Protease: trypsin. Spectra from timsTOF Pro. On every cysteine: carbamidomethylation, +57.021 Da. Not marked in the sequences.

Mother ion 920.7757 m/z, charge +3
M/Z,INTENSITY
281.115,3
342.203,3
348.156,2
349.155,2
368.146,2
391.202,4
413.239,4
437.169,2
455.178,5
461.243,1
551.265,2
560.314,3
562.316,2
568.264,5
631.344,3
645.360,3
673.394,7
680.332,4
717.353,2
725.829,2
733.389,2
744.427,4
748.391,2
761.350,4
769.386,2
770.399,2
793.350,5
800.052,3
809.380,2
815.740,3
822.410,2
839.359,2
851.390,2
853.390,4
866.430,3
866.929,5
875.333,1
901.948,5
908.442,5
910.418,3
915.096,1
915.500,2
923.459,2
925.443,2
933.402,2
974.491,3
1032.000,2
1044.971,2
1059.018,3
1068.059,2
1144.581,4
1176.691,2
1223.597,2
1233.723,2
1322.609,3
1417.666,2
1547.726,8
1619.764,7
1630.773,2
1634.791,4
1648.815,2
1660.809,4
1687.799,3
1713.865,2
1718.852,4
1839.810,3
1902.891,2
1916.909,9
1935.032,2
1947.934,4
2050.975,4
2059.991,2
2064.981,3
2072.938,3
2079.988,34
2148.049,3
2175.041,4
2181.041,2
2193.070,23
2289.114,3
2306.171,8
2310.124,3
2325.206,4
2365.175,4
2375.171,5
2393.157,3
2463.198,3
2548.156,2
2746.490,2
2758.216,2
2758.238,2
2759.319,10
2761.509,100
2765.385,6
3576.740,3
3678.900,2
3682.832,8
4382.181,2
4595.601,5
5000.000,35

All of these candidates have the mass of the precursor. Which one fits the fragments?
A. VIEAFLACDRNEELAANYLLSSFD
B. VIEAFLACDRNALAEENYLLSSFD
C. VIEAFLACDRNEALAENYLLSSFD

Answer: A
Match counts for b and y ions: 19 for A, 16 for B and 16 for C.

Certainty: 99%
Labelled peaks: y2 (281.12) | b3 (342.20) | internal EAF (348.16) | y3 (368.15) | b4 (413.24) | y4-H2O (437.17) | y4 (455.18) | internal IEAF (461.24) | b5 (560.31) | y5 (568.26) | b6 (673.39) | b7 (744.43) | b15^2 (866.43) | b15^2+i (866.93) | b16^2 (901.95) | parent-NH3^3 (915.10) | b18-NH3^2 (1032.00) | b20-H2O^2 (1144.58) | y23-NH3^2 (1322.61) | b13 (1547.73) | b14 (1660.81) | y16-NH3 (1839.81) | b17 (1916.91) | b18 (2079.99) | b19-H2O (2175.04) | b19 (2193.07) | b20-NH3 (2289.11) | b20 (2306.17) | b21-H2O (2375.17) | b21 (2393.16) | b22-NH3 (2463.20) | y22 (2548.16)